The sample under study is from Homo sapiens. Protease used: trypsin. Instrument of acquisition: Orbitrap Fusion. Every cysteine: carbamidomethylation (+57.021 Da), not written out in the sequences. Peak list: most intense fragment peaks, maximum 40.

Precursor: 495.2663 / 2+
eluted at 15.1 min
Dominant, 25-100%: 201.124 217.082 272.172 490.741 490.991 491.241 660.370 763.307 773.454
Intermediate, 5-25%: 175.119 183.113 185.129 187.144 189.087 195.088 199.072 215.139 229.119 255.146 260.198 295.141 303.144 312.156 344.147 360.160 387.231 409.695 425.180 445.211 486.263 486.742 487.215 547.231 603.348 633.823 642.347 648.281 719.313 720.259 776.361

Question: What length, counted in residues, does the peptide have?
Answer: The peptide is 9 residues long.

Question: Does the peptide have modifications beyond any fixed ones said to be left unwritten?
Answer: Nope.

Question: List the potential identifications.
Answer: DTLGNTQIK (99%)

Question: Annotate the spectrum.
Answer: a2 at 189.087, b2-H2O at 199.072, b2 at 217.082, y2 at 260.198, b3-H2O at 312.156, y7 2+ at 387.231, parent-H2O 2+ at 486.263, y5 at 603.348, y6 at 660.370, y7 at 773.454